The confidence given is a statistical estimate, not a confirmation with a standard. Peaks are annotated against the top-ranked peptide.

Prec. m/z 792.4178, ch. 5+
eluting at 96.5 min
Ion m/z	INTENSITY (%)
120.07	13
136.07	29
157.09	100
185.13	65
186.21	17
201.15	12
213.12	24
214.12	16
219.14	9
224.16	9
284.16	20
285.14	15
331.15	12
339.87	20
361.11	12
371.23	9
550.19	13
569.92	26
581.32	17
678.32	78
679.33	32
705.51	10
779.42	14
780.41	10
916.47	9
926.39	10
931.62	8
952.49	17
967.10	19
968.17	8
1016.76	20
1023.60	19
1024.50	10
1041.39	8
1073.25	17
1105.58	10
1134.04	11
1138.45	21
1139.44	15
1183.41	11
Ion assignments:
mz,ion
157.09,a2
678.32,y6
185.13,b2
679.33,y6 isotope
136.07,imm Y
569.92,y10++
1138.45,y10
339.87,y6++
284.16,y2 or b3
967.10,b19++
1023.60,b20++ or y9-H2O
1073.25,b21++
581.32,y5
779.42,y7
120.07,imm F
926.39,y8
705.51,y13++
371.23,y3
1041.39,y9
Best hit: AIVTNDSGLMHVAAALDRPLVALYGPSSPDFTPPLSHK
Confidence in the match: 0.90
Runners-up: n/a
Molecular formula: C178H281N47O53S
Monoisotopic mass: 3957.0459 Da
Error: +1.7 ppm
Bonds covered: 11 of 37
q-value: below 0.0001
Precursor neutral mass: 3957.053 Da

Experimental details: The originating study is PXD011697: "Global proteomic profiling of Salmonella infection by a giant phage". Source organism: Salmonella phage SPN3US. Conditions of this sample: material: cells; medium: M9CA medium with glucose. For digestion, trypsin was used. Instrument of acquisition: Orbitrap Fusion Lumos. MS2 resolution: low (0.5 m/z tolerance).